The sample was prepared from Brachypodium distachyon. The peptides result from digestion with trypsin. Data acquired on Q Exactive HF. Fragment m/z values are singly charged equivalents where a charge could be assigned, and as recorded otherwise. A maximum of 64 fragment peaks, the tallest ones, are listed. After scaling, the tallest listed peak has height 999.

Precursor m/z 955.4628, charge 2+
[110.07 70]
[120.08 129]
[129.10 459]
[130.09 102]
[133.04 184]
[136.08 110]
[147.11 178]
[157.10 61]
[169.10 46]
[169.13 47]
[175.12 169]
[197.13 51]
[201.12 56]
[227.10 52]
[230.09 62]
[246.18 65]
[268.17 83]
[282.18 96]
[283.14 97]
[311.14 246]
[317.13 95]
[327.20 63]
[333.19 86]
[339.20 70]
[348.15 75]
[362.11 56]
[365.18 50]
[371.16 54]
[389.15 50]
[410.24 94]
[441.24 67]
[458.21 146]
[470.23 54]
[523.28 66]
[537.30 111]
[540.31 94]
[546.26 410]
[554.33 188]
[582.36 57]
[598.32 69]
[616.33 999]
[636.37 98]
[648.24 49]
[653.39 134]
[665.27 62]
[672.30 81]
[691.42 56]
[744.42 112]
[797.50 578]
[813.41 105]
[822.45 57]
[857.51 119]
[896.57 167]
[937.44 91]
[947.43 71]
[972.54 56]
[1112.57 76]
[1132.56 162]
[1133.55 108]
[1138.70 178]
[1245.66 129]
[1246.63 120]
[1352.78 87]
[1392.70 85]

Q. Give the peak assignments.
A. y6 616.33, a2 129.10, C(cam) immonium 133.04, y1 147.11, y10 1132.56, F immonium 120.08, y11 1245.66, y8 857.51, y7 744.42, y1-NH3 130.09, b3 317.13, y12 1392.70, y6-H2O 598.32, y2 246.18, b6 665.27, b2 157.10, y9 972.54, internal C[Carbamidomethyl]SN 362.11, internal PGSE 371.16, internal LC[Carbamidomethyl]D 389.15, b6-NH3 648.24

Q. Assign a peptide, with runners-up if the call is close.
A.
- GVC[Carbamidomethyl]SNFLC[Carbamidomethyl]DLKPGSEVK [99%]

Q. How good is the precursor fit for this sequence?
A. Error +1.9 ppm vs. calculated m/z 955.4610.